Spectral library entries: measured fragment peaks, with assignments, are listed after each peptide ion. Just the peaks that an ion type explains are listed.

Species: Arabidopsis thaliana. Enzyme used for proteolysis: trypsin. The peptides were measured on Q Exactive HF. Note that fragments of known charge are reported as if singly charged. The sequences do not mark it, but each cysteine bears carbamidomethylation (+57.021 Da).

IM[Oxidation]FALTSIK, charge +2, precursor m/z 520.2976
* 74.061 -- 3 "imm T"
* 84.081 -- 4 "imm K-NH3"
* 86.097 -- 100 "imm L/I"
* 120.081 -- 16 "imm F"
* 129.102 -- 11 "y_1-H2O"
* 130.086 -- 6 "y_1-NH3"
* 147.113 -- 14 "y_1"
* 157.133 -- 4 "int(AL-CO)"
* 173.129 -- 5 "int(SI-CO)"
* 185.128 -- 2 "int(AL)"
* 187.144 -- 3 "int(LT-CO)"
* 197.128 -- 13 "b_2-CH4SO"
* 201.123 -- 6 "int(SI)"
* 215.139 -- 1 "int(LT)"
* 219.113 -- 2 "int(FA)"
* 260.196 -- 4 "y_2"
* 261.127 -- 32 "b_2"
* 267.116 -- 4 "int(M[Oxidation]F-CO)"
* 295.110 -- 2 "int(M[Oxidation]F)"
* 332.195 -- 2 "int(FAL)"
* 347.229 -- 7 "y_3"
* 366.147 -- 3 "int(M[Oxidation]FA)"
* 408.196 -- 5 "b_3"
* 448.277 -- 9 "y_4"
* 479.232 -- 2 "b_4"
* 561.359 -- 9 "y_5"
* 632.396 -- 16 "y_6"
* 716.401 -- 2 "b_7-CH4SO"
* 761.455 -- 2 "y_7-H2O"
* 779.466 -- 65 "y_7"
* 862.503 -- 28 "y_8-CH4SO"
* 909.475 -- 3 "y_8-NH3"
* 926.500 -- 28 "y_8"
Confidence: firm